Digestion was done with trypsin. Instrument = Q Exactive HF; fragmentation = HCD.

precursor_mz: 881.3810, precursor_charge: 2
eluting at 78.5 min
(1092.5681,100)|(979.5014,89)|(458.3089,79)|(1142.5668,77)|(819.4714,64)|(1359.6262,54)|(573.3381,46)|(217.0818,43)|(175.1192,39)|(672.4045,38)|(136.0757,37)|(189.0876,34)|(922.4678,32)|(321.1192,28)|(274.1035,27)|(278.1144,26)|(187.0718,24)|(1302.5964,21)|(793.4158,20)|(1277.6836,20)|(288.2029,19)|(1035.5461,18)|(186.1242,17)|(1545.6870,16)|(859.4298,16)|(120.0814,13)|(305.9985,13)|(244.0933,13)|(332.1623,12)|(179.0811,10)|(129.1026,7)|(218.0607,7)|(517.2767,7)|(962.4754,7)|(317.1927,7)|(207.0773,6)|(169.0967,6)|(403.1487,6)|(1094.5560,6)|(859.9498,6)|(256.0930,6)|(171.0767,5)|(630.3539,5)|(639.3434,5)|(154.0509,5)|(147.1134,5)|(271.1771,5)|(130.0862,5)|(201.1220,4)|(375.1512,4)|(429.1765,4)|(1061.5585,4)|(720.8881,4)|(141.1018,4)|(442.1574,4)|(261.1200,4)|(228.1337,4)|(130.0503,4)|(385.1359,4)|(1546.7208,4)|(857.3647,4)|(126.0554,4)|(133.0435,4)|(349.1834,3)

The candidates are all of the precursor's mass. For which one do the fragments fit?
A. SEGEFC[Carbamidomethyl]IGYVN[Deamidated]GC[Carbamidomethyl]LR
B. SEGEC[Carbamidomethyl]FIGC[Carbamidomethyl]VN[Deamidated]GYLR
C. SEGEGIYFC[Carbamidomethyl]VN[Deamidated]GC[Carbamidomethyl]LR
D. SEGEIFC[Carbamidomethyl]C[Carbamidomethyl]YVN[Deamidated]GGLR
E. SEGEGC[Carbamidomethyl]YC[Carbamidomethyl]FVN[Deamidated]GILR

E, sequence SEGEGC[Carbamidomethyl]YC[Carbamidomethyl]FVN[Deamidated]GILR. Per candidate, the matched b and y ions number 7 for A, 7 for B, 8 for C, 8 for D and 14 for E.

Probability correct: 99%
Peak labels:
| m/z | ion |
|---|---|
| 175.1192 | y1 +R |
| 288.2029 | y2 +L |
| 458.3089 | y4 +GI |
| 573.3381 | y5 +N[Deamidated] |
| 672.4045 | y6 +V |
| 819.4714 | y7 +F |
| 979.5014 | y8 +C[Carbamidomethyl] |
| 1142.5668 | y9 +Y |
| 1302.5964 | y10 +C[Carbamidomethyl] |
| 1359.6262 | y11 +G |
| 1545.6870 | y13 +GE |
| 217.0818 | b2 +SE |
| 274.1035 | b3 +G |
| 403.1487 | b4 +E |
| 271.1771 | y2-NH3 |
| 962.4754 | y8-NH3 |
| 256.0930 | b3-H2O |
| 385.1359 | b4-H2O |
| 442.1574 | b5-H2O |
| 189.0876 | a2 |
| 375.1512 | a4 |
| 187.0718 | int(EG) |
| 218.0607 | int(GC[Carbamidomethyl]) |
| 244.0933 | int(GEG) |
| 120.0814 | immonium F |
| 133.0435 | immonium C(cam) |
| 136.0757 | immonium Y |